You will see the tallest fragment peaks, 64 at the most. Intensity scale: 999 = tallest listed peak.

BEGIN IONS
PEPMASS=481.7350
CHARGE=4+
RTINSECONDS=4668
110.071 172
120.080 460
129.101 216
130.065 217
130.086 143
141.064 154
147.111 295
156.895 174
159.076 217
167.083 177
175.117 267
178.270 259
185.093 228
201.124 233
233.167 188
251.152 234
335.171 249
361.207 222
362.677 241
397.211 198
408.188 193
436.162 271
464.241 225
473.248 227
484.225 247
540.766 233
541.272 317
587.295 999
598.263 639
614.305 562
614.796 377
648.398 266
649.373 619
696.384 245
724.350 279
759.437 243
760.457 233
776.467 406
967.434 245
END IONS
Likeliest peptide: LHAM[Oxidation]EVFLNEHPEWR
Posterior probability: 99%
PTMs: oxidation on M4 | Elemental formula: C87H126N24O24S | Monoisotopic mass: 1922.9098 Da | Precursor error: +0.6 ppm | Bonds covered: 8 of 14
Ion assignments: imm H at 110.071; imm F at 120.080; y1 at 175.117; b2 at 251.152; y5(2+) at 362.677; y7(2+) at 484.225; y8(2+) at 540.766; y4 at 587.295; b5 at 598.263; y9(2+) at 614.305; y5 at 724.350; y7 at 967.434

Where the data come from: The sample: organism: Saccharomyces cerevisiae. Proteolysis was carried out with trypsin. These are HCD spectra.